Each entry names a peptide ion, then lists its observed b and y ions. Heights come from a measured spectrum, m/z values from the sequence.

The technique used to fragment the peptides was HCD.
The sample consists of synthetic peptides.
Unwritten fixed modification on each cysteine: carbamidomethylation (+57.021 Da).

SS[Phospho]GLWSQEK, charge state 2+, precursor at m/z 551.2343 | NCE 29
BEGIN PEAKS
147.113 ... 170 (y1)
255.038 ... 50 (b2)
276.155 ... 110 (y2)
339.166 ... 50 (y5^2)
395.708 ... 30 (y6^2)
404.214 ... 60 (y3)
425.143 ... 30 (b4)
491.246 ... 579 (y4)
677.325 ... 999 (y5)
790.409 ... 150 (y6)
847.431 ... 130 (y7)
END PEAKS

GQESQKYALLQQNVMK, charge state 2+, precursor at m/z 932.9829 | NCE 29
BEGIN PEAKS
147.113 ... 100 (y1)
186.087 ... 300 (b2)
278.153 ... 460 (y2)
315.130 ... 160 (b3)
377.222 ... 80 (y3)
491.265 ... 340 (y4)
530.221 ... 100 (b5)
559.796 ... 100 (b10^2)
619.323 ... 120 (y5)
623.825 ... 100 (b11^2)
747.382 ... 160 (y6)
775.922 ... 440 (y13^2)
794.410 ... 100 (b14^2)
821.379 ... 340 (b7)
840.443 ... 300 (y14^2)
860.466 ... 579 (y7)
892.416 ... 360 (b8)
973.550 ... 400 (y8)
1005.500 ... 360 (b9)
1044.587 ... 999 (y9)
1118.584 ... 420 (b10)
1207.650 ... 979 (y10)
1246.643 ... 100 (b11)
1335.745 ... 460 (y11)
1463.804 ... 120 (y12)
END PEAKS

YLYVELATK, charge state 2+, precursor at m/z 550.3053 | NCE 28
BEGIN PEAKS
147.113 ... 10 (y1)
248.160 ... 40 (y2)
277.155 ... 310 (b2)
319.198 ... 60 (y3)
412.232 ... 30 (y7^2)
432.282 ... 70 (y4)
440.218 ... 50 (b3)
561.324 ... 160 (y5)
660.393 ... 260 (y6)
823.456 ... 999 (y7)
936.540 ... 120 (y8)
END PEAKS

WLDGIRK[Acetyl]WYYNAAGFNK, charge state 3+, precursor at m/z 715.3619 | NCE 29
BEGIN PEAKS
147.113 ... 70 (y1)
261.156 ... 210 (y2)
300.171 ... 90 (b2)
465.246 ... 120 (y4)
536.283 ... 80 (y5)
607.320 ... 160 (y6)
721.363 ... 250 (y7)
780.391 ... 50 (y12^2)
865.444 ... 380 (y14^2)
884.426 ... 180 (y8)
922.958 ... 999 (y15^2)
979.500 ... 480 (y16^2)
1047.489 ... 130 (y9)
1260.652 ... 50 (b9)
END PEAKS

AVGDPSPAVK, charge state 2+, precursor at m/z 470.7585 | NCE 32
BEGIN PEAKS
147.113 ... 50 (y1)
171.113 ... 400 (b2)
228.134 ... 60 (b3)
246.181 ... 30 (y2)
299.682 ... 60 (y6^2)
343.161 ... 60 (b4)
414.271 ... 350 (y4)
501.303 ... 50 (y5)
598.356 ... 999 (y6)
624.299 ... 70 (b7)
713.383 ... 50 (y7)
770.404 ... 579 (y8)
END PEAKS

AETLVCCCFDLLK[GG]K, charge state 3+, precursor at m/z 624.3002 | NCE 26
BEGIN PEAKS
147.113 ... 120 (y1)
201.087 ... 569 (b2)
302.135 ... 240 (b3)
308.213 ... 30 (y4^2)
365.727 ... 20 (y5^2)
389.251 ... 240 (y2)
415.219 ... 100 (b4)
439.261 ... 30 (y6^2)
502.335 ... 250 (y3)
514.287 ... 80 (b5)
519.276 ... 30 (y7^2)
599.291 ... 190 (y8^2)
615.419 ... 220 (y4)
674.318 ... 30 (b6)
679.307 ... 849 (y9^2)
728.841 ... 769 (y10^2)
730.446 ... 380 (y5)
785.383 ... 330 (y11^2)
835.907 ... 999 (y12^2)
877.514 ... 210 (y6)
900.428 ... 50 (y13^2)
994.379 ... 20 (b8)
1037.545 ... 120 (y7)
1197.575 ... 140 (y8)
1256.474 ... 30 (b10)
1357.606 ... 120 (y9)
1456.675 ... 40 (y10)
END PEAKS

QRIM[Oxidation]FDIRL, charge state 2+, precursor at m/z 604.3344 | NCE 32
BEGIN PEAKS
132.102 ... 10 (y1)
285.167 ... 40 (b2)
288.203 ... 300 (y2)
401.287 ... 999 (y3)
538.787 ... 60 (b8^2)
663.382 ... 20 (y5)
807.382 ... 470 (b6)
810.418 ... 20 (y6)
920.466 ... 20 (b7)
923.502 ... 20 (y7)
END PEAKS

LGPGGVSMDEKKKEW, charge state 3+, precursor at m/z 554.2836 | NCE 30
BEGIN PEAKS
171.113 ... 200 (b2)
205.097 ... 80 (y1)
359.716 ... 80 (y5^2)
424.237 ... 200 (y6^2)
462.235 ... 80 (y3)
590.330 ... 80 (y4)
590.787 ... 200 (y9^2)
640.321 ... 80 (y10^2)
668.832 ... 280 (y11^2)
697.343 ... 999 (y12^2)
745.869 ... 599 (y13^2)
774.380 ... 959 (y14^2)
1180.567 ... 40 (y9)
END PEAKS

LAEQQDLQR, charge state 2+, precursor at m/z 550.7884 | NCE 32
BEGIN PEAKS
175.119 ... 360 (y1)
185.128 ... 979 (b2)
303.178 ... 500 (y2)
314.171 ... 210 (b3)
330.177 ... 50 (y5^2)
394.206 ... 100 (y6^2)
416.262 ... 569 (y3)
442.230 ... 70 (b4)
458.728 ... 60 (y7^2)
494.246 ... 40 (y8^2)
531.289 ... 879 (y4)
570.288 ... 30 (b5)
659.347 ... 999 (y5)
685.315 ... 30 (b6)
787.406 ... 819 (y6)
798.399 ... 20 (b7)
916.448 ... 959 (y7)
987.485 ... 599 (y8)
END PEAKS

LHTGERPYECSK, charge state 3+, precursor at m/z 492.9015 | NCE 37
BEGIN PEAKS
147.113 ... 300 (y1)
234.145 ... 280 (y2)
251.150 ... 999 (b2)
352.198 ... 50 (b3)
392.171 ... 40 (y6^2)
394.175 ... 250 (y3)
470.221 ... 60 (y7^2)
523.218 ... 90 (y4)
534.743 ... 30 (y8^2)
542.265 ... 20 (b9^2)
563.253 ... 320 (y9^2)
613.777 ... 899 (y10^2)
682.307 ... 70 (y11^2)
686.281 ... 50 (y5)
783.334 ... 200 (y6)
939.435 ... 20 (y7)
1125.499 ... 50 (y9)
1226.547 ... 40 (y10)
END PEAKS